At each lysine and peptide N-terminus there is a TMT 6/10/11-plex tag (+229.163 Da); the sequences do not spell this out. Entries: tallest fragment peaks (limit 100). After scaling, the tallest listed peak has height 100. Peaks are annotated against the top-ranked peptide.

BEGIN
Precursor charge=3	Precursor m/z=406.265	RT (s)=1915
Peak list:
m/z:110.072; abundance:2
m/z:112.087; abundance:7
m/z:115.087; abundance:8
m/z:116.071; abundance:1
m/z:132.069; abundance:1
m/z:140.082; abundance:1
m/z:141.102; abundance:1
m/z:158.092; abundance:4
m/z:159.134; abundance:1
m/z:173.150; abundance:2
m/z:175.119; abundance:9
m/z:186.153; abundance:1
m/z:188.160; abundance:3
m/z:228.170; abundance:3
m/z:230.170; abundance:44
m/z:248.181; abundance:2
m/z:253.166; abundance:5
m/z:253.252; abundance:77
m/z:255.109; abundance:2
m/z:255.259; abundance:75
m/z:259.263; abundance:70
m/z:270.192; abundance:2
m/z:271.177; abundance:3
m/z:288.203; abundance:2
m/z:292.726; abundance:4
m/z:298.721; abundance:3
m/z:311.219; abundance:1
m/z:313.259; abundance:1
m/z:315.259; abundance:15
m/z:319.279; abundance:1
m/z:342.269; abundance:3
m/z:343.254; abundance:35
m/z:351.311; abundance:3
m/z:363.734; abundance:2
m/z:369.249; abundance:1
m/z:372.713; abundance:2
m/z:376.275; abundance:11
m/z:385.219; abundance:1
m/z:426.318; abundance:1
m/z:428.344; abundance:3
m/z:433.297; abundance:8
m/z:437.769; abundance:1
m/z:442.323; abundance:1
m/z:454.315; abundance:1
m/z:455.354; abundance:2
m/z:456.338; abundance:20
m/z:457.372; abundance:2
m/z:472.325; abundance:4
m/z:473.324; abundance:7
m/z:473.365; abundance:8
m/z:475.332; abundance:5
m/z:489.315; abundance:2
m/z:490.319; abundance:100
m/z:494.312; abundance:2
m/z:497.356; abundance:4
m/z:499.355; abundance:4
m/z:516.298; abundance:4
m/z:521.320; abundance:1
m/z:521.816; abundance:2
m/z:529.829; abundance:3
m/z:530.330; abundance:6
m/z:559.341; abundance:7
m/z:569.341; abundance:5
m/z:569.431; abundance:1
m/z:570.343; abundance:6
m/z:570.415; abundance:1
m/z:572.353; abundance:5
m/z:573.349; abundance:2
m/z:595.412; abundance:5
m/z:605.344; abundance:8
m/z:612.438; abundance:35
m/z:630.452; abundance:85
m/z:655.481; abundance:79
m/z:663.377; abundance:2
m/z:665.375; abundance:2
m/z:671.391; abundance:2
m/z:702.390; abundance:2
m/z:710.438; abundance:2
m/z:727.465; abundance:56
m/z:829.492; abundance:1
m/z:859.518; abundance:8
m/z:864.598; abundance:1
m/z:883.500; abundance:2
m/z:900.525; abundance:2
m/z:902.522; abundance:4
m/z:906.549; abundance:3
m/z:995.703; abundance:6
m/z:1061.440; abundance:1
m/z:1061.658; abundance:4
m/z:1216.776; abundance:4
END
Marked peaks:
y1 +K 376.275
y2 +G 433.297
y3 +G 490.319
y4 +N(+0.98) 605.344
y6^2+ +LR 437.769
b1 +I 343.254
b2 +L 456.338
b3 +R 612.438
b4 +N(+0.98) 727.465
y5-NH3^2+ 372.713
b3-NH3 595.412
b4-NH3 710.438
a1 315.259
a2 428.344
prec 1216.776
internal LRN(+0.98) 385.219
immonium R-NH3 112.087
tag ion 230.170
Assignment: ILRN(+0.98)GGK
How sure: 99%
PTMs: deamidation on N4 | Elemental formula: C48[13C]8H99N13[15N]2O14 | Calculated mass: 1215.7705 Da | Order taken from the database: none

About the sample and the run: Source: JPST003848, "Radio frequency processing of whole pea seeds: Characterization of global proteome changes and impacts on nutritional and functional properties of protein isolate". Species sampled: Lathyrus oleraceus subsp. oleraceus. Sample conditions: material: seed protein isolate. The digestion used trypsin. Spectra were acquired on Q Exactive.